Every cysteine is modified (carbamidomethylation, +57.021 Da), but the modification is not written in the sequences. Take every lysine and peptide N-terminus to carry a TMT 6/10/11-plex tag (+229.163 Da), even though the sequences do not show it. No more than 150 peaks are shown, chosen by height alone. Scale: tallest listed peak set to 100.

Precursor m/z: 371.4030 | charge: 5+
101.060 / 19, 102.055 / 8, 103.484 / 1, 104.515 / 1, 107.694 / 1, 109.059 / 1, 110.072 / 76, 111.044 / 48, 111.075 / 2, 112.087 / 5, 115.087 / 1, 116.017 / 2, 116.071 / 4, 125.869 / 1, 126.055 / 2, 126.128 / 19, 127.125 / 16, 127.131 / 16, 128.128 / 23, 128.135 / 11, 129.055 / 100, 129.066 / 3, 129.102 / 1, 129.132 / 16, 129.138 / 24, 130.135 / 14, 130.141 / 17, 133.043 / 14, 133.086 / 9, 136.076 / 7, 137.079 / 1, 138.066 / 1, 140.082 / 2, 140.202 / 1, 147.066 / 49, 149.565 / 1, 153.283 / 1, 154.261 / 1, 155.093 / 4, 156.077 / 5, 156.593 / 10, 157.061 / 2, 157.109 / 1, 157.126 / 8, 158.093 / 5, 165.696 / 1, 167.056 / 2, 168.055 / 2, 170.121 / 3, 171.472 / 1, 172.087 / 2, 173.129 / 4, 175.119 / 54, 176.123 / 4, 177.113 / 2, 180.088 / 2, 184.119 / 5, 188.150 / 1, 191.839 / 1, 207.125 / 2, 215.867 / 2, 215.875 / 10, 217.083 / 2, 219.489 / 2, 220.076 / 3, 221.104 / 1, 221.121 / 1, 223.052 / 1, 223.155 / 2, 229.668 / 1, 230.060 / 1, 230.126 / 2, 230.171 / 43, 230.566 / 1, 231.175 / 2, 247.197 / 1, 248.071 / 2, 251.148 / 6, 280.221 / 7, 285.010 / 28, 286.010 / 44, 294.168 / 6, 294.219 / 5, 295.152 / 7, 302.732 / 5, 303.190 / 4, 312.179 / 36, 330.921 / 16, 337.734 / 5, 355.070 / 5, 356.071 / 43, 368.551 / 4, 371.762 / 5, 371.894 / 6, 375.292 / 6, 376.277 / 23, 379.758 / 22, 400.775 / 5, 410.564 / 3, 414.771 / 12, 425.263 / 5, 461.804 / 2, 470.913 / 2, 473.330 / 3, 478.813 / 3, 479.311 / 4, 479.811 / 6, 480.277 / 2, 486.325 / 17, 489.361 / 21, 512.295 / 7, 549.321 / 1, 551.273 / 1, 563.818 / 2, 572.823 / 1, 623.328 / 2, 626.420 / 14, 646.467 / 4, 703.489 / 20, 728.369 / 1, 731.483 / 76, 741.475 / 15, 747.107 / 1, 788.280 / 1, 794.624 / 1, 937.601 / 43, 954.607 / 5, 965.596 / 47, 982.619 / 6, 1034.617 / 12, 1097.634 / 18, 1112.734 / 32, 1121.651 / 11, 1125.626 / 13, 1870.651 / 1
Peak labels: 175.119 = y(1); 312.179 = y(2); 156.593 = y(2)++; 425.263 = y(3); 512.295 = y(4); 728.369 = y(6); 294.219 = b(1)++; 337.734 = b(2)++; 731.483 = b(3); 414.771 = b(4)++; 965.596 = b(5); 1125.626 = b(6); 157.109 = y(1)-H2O; 158.093 = y(1)-NH3; 294.168 = y(2)-H2O; 295.152 = y(2)-NH3; 623.328 = y(5)-H2O; 646.467 = a(2); 703.489 = a(3); 937.601 = a(5); 1097.634 = a(6); 102.055 = immonium E; 110.072 = immonium H; 112.087 = immonium R-NH3; 133.043 = immonium C(cam); 230.171 = intact tag; 126.128 = reporter; 127.125 = reporter; 127.131 = reporter; 128.128 = reporter; 128.135 = reporter; 129.132 = reporter; 129.138 = reporter; 130.135 = reporter; 130.141 = reporter; 111.075 = immonium H isotope; 176.123 = y(1) isotope; 231.175 = intact tag isotope
Peptide: KSGPHCSESIHR (0.99)
Calculated mass: 1851.9779 Da | Precursor error: +0.4 ppm | Matched intensity: 48% | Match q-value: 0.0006 | Protein match: Lysosomal Pro-X carboxypeptidase (PRCP, P42785) | Protein positions: 228-239 | Taxon: Homo sapiens

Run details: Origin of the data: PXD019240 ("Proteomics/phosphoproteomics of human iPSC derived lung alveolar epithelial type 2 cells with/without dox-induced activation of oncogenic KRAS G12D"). The sample material stems from Homo sapiens. Recorded for this sample: strain: iPSC line with NKX2-1 GFP and SFTPC tdTomato reporters; material: iPSC-derived alveolar epithelial type 2 cells; genotype: doxycycline-inducible KRAS G12D in AAVS1; extract: whole proteome; tmt mix: doxycycline vs vehicle. The enzyme used for digestion was trypsin. Instrument for these spectra: Q Exactive HF-X. Fragments with a clear isotope pattern were recalculated as singly charged ions.